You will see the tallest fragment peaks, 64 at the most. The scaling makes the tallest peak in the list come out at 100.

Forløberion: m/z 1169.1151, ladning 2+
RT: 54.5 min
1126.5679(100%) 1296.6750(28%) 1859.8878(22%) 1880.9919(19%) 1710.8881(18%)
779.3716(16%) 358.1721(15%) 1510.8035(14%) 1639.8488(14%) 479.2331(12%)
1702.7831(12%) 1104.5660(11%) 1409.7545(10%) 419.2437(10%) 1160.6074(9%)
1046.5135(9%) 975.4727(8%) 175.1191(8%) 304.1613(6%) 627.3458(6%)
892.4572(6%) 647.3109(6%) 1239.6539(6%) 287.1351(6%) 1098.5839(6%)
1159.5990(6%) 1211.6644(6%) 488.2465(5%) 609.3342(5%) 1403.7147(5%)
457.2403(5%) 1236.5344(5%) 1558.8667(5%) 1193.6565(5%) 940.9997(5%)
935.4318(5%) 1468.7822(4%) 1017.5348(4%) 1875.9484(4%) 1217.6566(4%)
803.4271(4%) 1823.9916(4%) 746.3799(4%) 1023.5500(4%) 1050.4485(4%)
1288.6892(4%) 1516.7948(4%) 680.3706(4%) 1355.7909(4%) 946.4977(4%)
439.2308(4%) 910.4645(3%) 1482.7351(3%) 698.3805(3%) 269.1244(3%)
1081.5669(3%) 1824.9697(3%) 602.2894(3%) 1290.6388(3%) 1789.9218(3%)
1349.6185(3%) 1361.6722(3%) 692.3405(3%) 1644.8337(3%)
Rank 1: GTQAVGLAETLGIPHISTGDMLR, confident
PTMs: none
Calculated mass: 2336.2158 Da
Explained intensity: 66%
Bonds covered: 15 of 22
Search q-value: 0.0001
Protein: Adenylate kinase 1 (adk1, P73302)
Position in protein: 18-40
Protein's organism: Synechocystis sp.
Order not shown by the fragments: G1-Q3, G6-L7, P14-H15, T18-D20, M21-L22
Explained peaks:
y1: 175.1191
b3-H2O: 269.1244
b3: 287.1351
b4: 358.1721
y3: 419.2437
b5-H2O: 439.2308
b5: 457.2403
b7-H2O: 609.3342
b7: 627.3458
b8-H2O: 680.3706
y6: 692.3405
b8: 698.3805
y7: 779.3716
y8: 892.4572
b10-H2O: 910.4645
y18++: 940.9997
y20-NH3++: 1017.5348
b11-H2O: 1023.5500
b12: 1098.5839
y10: 1126.5679
prec-NH3++: 1160.6074
b13-H2O: 1193.6565
b13: 1211.6644
y11: 1239.6539
y12: 1296.6750
y13: 1409.7545
y14: 1510.8035
b16: 1558.8667
y15: 1639.8488
y16: 1710.8881
y18: 1880.9919

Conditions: The biological material was derived from Synechocystis sp. PCC 6803 substr. GT-I. Sample conditions: strain: PCC 6803 substrain GT-I; material: cells; medium: BG-11; setting: turbidostat photobioreactor, artificial day-night light regime, 7% CO2. The digesting enzyme was trypsin. These are HCD spectra acquired on Q Exactive HF.